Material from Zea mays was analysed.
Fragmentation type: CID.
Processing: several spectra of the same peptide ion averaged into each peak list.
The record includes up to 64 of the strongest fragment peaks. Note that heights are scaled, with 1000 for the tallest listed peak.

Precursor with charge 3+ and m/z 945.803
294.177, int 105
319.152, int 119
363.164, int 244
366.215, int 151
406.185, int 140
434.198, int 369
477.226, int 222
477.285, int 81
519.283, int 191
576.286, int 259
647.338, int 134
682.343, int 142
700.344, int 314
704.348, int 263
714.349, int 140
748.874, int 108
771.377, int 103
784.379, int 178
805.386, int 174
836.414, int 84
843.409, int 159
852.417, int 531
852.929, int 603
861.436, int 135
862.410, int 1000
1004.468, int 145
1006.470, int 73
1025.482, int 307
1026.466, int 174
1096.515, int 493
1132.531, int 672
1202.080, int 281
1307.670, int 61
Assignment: AAYGAPPAAAYGAPPVAATAAYGTGAVASDGK [fairly high, 90%]
Modified residues: none | Molecular formula: C127H191N33O41 | Monoisotopic mass: 2834.3875 Da | Order taken from the database: A1-G4, P6-Y11, G12-A13, P14-A20, D30-K32
Labelled peaks: y3 319.152; y4 406.185; y5 477.226; y6 576.286; y7 647.338; y8 704.348; y9 805.386; y10 862.410; y11 1025.482; y12 1096.515; y19++ 852.417; b4 363.164; b5 434.198; b11 1004.468; b13 1132.531; y19-H2O++ 843.409; PPV internal 294.177; y19++ 13C 852.929